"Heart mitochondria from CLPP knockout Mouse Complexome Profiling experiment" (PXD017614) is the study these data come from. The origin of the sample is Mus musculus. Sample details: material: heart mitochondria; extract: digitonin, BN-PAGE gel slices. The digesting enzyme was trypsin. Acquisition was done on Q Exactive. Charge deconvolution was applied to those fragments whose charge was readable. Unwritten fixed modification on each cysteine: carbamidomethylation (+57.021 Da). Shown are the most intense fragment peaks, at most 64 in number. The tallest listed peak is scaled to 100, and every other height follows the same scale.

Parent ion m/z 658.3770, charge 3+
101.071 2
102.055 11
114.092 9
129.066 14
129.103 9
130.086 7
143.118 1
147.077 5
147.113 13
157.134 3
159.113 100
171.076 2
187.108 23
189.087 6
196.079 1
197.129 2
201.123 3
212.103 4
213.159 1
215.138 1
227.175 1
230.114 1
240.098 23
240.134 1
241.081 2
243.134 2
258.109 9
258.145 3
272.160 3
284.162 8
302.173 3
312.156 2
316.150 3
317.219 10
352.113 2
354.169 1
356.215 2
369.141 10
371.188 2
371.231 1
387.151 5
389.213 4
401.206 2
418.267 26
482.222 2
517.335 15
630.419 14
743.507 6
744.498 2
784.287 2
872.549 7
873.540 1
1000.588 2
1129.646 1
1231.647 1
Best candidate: LSIKTWQRDASAVLSGIK
P(correct): 60%
Alternatives: something unlisted (40%)
Neutral mass: 1972.109 Da
Peaks accounted for:
* 159.11 = y3^2
* 517.34 = y5
* 147.11 = y1
* 317.22 = y3
* 129.10 = y1-H2O
* 130.09 = y1-NH3
* 212.10 = int(ASA-H2O)
* 258.15 = int(SAV)
* 201.12 = b2
* 101.07 = imm(Q)
* 356.22 = b6-H2O^2
* 230.11 = int(ASA)
* 240.13 = int(SAV-H2O)
* 371.23 = int(SAVL)